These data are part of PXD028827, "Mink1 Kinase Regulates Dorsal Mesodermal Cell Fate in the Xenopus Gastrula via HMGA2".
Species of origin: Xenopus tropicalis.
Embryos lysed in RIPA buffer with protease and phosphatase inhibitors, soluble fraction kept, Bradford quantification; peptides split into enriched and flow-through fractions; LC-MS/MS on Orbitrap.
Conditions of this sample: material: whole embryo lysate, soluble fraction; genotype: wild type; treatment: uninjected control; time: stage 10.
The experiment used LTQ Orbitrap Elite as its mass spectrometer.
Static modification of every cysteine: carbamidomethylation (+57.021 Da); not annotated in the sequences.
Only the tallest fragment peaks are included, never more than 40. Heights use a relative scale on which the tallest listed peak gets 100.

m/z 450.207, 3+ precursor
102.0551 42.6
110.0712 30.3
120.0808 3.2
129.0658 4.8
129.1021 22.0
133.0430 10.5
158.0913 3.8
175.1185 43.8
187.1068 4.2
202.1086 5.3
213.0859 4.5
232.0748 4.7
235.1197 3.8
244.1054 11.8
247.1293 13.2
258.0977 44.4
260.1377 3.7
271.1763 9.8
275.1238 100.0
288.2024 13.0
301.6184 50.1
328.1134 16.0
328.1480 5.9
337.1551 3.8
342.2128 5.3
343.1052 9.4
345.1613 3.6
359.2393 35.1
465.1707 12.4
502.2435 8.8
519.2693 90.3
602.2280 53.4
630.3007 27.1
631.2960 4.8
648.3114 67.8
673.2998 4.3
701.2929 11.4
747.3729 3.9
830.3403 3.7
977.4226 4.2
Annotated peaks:
mz,ion
175.1185,y(1) +R
288.2024,y(2) +L
359.2393,y(3) +A
519.2693,y(4) +C
260.1377,y(4)^2+
648.3114,y(5) +E
747.3729,y(6) +V
275.1238,b(2) +HH
244.1054,b(4)^2+ +PD
602.2280,b(5) +D
301.6184,b(5)^2+
701.2929,b(6) +V
830.3403,b(7) +E
158.0913,y(1)-NH3
271.1763,y(2)-NH3
342.2128,y(3)-NH3
502.2435,y(4)-NH3
630.3007,y(5)-H2O
247.1293,a(2)
673.2998,a(6)
213.0859,int PD
232.0748,int CA
235.1197,int HP
328.1134,int PDD
345.1613,int CAL
465.1707,int HPDD
102.0551,imm(E)
110.0712,imm(H)
133.0430,imm(C(cam))
631.2960,y(5)-H2O isotope
Top hit: HHPDDVECALR [99%]
Modifications: only the fixed ones | Formula: C55H85N19O19S | Cleavages seen: 8 of 10 | Source protein: Aldo-keto reductase family 1 member A1 (akr1a1, Q28FD1) | Residues: 88-98 | Species: Xenopus tropicalis | Measured neutral mass: 1347.599 Da